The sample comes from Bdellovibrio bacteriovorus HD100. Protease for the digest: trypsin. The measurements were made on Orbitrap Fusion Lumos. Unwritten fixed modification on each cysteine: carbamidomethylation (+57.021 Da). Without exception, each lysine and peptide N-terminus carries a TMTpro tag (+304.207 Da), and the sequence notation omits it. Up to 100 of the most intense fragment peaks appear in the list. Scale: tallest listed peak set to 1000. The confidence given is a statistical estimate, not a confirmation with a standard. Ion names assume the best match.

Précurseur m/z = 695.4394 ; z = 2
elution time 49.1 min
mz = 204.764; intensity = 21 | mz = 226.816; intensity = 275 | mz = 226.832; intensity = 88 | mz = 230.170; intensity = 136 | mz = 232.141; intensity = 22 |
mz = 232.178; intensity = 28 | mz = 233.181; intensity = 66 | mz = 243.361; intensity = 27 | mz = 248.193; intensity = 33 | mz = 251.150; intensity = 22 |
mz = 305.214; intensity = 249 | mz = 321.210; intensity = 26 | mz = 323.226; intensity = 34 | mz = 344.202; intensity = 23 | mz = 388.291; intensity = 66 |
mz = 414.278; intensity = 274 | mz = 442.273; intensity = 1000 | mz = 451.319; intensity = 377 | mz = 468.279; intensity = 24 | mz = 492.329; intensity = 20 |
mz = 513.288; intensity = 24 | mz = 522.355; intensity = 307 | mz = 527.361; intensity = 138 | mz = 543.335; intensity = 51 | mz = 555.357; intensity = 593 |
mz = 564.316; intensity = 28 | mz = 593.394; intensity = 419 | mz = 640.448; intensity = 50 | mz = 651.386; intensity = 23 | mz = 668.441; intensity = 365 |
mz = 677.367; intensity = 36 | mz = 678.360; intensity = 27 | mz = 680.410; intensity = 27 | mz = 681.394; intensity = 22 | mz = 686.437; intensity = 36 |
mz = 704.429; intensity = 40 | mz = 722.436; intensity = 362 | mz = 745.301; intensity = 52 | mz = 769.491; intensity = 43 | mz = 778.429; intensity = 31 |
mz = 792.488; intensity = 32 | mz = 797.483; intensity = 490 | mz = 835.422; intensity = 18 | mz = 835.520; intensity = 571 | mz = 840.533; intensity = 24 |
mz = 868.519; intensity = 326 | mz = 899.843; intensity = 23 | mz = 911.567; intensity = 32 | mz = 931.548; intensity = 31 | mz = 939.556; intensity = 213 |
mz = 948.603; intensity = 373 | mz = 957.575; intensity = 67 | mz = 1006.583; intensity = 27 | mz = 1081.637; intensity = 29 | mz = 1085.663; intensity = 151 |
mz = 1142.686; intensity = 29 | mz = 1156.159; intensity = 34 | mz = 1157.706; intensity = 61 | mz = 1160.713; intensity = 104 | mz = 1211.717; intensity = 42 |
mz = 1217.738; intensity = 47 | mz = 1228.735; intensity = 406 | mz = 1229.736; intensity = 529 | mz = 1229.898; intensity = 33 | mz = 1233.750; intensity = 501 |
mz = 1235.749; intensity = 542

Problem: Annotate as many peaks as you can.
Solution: cleaved tag (305.214), a1 (414.278), b1 (442.273), y1 (451.319), y2 (522.355), a2 (527.361), b2 (555.357), y3 (593.394), a3 (640.448), b3 (668.441), p-H2O++ (686.437), y4-H2O (704.429), y4 (722.436), a4 (769.491), b4 (797.483), y5 (835.520), b5 (868.519), a6 (911.567), b6 (939.556), y6 (948.603)

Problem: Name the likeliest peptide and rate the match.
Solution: HILEAAK
Match confidence: 0.99
Close rivals: none

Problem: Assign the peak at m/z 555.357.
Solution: Peak at m/z 555.357, assigned b2: the first 2 residues (HI), charge 1+.

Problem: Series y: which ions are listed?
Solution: y1, y2, y3, y4, y5 and y6.